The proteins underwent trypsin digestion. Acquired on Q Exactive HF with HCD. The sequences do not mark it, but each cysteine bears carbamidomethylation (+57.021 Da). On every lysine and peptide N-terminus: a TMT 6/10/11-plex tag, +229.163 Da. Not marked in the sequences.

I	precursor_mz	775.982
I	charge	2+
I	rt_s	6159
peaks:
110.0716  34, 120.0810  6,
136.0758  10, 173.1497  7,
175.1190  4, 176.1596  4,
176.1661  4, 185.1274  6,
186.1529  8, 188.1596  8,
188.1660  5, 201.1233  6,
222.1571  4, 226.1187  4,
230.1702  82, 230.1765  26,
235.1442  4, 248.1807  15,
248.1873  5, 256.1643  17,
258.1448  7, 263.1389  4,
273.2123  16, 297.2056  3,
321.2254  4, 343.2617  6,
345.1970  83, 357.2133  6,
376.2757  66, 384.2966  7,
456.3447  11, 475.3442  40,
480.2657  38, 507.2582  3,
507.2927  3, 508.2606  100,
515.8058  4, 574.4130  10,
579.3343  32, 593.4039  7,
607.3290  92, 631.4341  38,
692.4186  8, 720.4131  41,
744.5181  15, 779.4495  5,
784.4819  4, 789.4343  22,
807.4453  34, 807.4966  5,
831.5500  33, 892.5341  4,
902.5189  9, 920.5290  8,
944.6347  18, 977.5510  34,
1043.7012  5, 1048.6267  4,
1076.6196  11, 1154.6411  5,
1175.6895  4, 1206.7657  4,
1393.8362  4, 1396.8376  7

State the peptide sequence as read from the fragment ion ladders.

Precursor at m/z 775.982 and 2+, hence neutral mass 1549.949 Da.

Starting from water plus a proton (19.018), the y series reads from the C-terminus:
y1 376.2757: +357.2579 = K(+229.16)
y2 475.3442: +99.0685 = V
y3 574.4130: +99.0688 = V
y4 631.4341: +57.0211 = G
y5 744.5181: +113.0840 = L/I
y6 831.5500: +87.0319 = S
y7 944.6347: +113.0847 = L/I
y8 1043.7012: +99.0665 = V
y9 1206.7657: +163.0645 = Y
From: last y ion; to: whole peptide (MH+); difference: 344.19 = D with the terminal +229.16

Series: b; read from: N-terminus; start: a proton (1.007):
b1 345.1970: +344.1897 = D with the terminal +229.16
b2 508.2606: +163.0636 = Y
b3 607.3290: +99.0684 = V
b4 720.4131: +113.0841 = L/I
b5 807.4453: +87.0322 = S
b6 920.5290: +113.0837 = L/I
b7 977.5510: +57.0220 = G
b8 1076.6196: +99.0686 = V
b9 1175.6895: +99.0699 = V
The gap from the last b ion to the whole peptide (MH+, less water) is 357.26, which corresponds to K(+229.16)

Assigned peptide DYVISLGVVK, theoretical mass 1549.949 Da. These steps cannot tell L from I.

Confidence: firm, 99%
Interpreted peaks:
508.2606 b2
607.3290 b3
345.1970 b1
230.1702 tag ion
376.2757 y1
720.4131 b4
475.3442 y2
480.2657 a2
631.4341 y4
807.4453 b5
977.5510 b7
831.5500 y6
579.3343 a3
789.4343 b5-18
944.6347 y7
256.1643 int GVV
744.5181 y5
1076.6196 b8
574.4130 y3
136.0758 imm. Y
902.5189 b6-18
920.5290 b6
692.4186 a4
258.1448 int SLG
201.1233 int IS
357.2133 int SLGV
779.4495 a5
1043.7012 y8
1206.7657 y9
263.1389 int YV
892.5341 a6
235.1442 int YV-28
1175.6895 b9
1048.6267 a8